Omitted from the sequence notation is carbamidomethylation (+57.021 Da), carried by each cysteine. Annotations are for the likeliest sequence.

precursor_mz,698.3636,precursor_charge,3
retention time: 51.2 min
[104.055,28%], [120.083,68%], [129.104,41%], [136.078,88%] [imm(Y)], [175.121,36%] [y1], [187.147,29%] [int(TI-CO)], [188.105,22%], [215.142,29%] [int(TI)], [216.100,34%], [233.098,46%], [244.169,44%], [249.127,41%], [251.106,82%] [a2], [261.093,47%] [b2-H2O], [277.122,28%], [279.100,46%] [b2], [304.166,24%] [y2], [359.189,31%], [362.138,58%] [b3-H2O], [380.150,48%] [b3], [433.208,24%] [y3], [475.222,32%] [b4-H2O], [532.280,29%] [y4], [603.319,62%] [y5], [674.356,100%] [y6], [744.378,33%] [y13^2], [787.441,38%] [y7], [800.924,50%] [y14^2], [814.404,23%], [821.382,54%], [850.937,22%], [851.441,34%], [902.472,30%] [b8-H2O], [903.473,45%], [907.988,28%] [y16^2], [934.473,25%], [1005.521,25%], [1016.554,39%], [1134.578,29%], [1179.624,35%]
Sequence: DYTILADKEEQIAAVEER
Reliability: secure
Mods: none | Formula: C90H145N23O34 | Calculated monoisotopic mass: 2092.0324 Da | Backbone bonds with an ion: 11 of 17 | Organism: Carnobacterium maltaromaticum | Residues whose order the peaks leave open: D1-Y2, A6-Q11

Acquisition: Conditions of this sample: material: bacterial cells; medium: meat simulation medium; time: exponential growth phase. The enzyme used for digestion was trypsin. MS instrument: Q Exactive HF-X | fragmentation: HCD.